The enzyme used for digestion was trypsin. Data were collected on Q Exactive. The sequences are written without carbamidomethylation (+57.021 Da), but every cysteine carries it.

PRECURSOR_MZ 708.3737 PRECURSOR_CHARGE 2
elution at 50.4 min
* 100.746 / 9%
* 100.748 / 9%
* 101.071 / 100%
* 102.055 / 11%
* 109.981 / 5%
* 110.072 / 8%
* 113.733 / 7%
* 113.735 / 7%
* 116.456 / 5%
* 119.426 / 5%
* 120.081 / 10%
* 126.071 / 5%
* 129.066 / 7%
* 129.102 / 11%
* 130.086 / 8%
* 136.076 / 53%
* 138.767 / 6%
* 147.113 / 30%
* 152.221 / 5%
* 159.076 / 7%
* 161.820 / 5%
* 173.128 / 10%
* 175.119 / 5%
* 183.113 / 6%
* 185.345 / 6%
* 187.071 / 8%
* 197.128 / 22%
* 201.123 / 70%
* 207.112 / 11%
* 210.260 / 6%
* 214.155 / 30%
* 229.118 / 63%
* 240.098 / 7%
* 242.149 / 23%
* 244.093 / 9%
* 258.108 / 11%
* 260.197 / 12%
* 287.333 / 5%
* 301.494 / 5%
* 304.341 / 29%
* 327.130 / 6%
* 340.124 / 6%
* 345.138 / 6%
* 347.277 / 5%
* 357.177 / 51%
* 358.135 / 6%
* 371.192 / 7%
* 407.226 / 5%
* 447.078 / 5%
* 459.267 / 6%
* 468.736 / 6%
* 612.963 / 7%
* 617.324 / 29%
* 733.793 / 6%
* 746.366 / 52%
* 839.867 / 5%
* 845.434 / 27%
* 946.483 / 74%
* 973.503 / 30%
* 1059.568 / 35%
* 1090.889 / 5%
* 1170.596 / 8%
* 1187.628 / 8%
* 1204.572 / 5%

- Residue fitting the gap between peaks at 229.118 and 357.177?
  The separation is 128.059, consistent with glutamine (Q) at residue mass 128.059.

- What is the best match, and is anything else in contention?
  {"VEQLTVENNELK": "high"}

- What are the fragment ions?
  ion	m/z
y1	147.113
y2	260.197
y5	617.324
y6	746.366
y7	845.434
y8	946.483
y9	1059.568
y10	1187.628
b2	229.118
b3	357.177
y1-H2O	129.102
y1-NH3	130.086
y10-NH3	1170.596
a2	201.123
internal QL-CO	214.155
internal EQ-H2O	240.098
internal QL	242.149
internal EN	244.093
internal EQ	258.108
internal ENN-H2O	340.124
internal ENN	358.135
internal EQL	371.192
imm(Q)	101.071
imm(E)	102.055

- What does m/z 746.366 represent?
  Peak m/z 746.366 -> y6: the last 6 residues (ENNELK), charge 1+.